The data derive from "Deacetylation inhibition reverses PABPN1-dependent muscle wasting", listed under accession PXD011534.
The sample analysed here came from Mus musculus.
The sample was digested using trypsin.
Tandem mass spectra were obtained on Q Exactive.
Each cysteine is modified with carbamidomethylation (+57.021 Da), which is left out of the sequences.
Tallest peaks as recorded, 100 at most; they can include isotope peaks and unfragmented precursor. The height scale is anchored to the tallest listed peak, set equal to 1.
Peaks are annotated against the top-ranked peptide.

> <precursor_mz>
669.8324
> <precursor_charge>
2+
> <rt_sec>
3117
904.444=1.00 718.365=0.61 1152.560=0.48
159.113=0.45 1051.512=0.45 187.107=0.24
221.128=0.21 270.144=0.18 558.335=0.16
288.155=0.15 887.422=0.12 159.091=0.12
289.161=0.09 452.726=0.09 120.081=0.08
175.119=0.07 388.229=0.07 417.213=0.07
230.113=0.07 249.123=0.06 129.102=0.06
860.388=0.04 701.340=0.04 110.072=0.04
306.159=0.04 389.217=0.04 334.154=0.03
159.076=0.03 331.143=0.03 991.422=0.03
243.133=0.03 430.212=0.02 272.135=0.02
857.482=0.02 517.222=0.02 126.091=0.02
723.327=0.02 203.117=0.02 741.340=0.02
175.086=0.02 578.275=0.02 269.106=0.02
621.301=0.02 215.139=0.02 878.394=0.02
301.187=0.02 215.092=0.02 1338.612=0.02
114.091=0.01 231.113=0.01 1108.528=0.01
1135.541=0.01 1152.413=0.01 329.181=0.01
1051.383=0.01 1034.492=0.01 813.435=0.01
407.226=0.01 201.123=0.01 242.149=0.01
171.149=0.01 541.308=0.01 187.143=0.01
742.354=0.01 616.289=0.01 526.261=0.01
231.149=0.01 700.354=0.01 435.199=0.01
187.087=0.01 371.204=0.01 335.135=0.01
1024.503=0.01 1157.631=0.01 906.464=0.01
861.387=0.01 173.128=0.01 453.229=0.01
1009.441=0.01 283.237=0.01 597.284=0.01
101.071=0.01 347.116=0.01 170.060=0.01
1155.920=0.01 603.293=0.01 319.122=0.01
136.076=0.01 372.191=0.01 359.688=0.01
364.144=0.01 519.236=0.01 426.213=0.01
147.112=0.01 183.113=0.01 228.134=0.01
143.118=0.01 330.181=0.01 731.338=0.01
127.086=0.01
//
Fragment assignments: 904.44 y6, 718.37 y5, 1152.56 y8, 159.11 a2, 1051.51 y7, 187.11 b2, 221.13 internal-TF-28, 270.14 b3-18, 558.34 y4, 288.16 b3, 887.42 y6-17, 159.09 W immonium, 452.73 y6(2+), 120.08 F immonium, 175.12 y1, 388.23 y3, 417.21 b4-18, 249.12 internal-TF, 701.34 y5-17, 306.16 internal-FW-28, 334.15 internal-FW, 331.14 internal-CK[Acetyl], 430.21 internal-CK[Acetyl]V, 272.14 y2-17, 517.22 internal-WCK[Acetyl], 126.09 K(ac)-17 immonium, 621.30 b5, 231.11 internal-TF-18, 1135.54 y8-17, 1034.49 y7-17, 201.12 internal-VT, 541.31 y4-17, 616.29 internal-WCK[Acetyl]V, 526.26 y7(2+), 435.20 internal-TFW, 371.20 y3-17, 173.13 internal-VT-28, 453.23 y6(2+) isotope, 347.12 internal-WC, 603.29 b5-18, 319.12 internal-WC-28, 359.69 y5(2+), 183.11 internal-VT-18, 143.12 K(ac) immonium
Possible sequences: {"SVTFWCK[Acetyl]VNR": "99%"}
Mods: acetylation on K7
Calculated mass: 1337.6550 Da
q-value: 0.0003
Protein match: Titin (Ttn, A2ASS6)
Location: 14539-14548
Species: Mus musculus
Precursor neutral mass: 1337.650 Da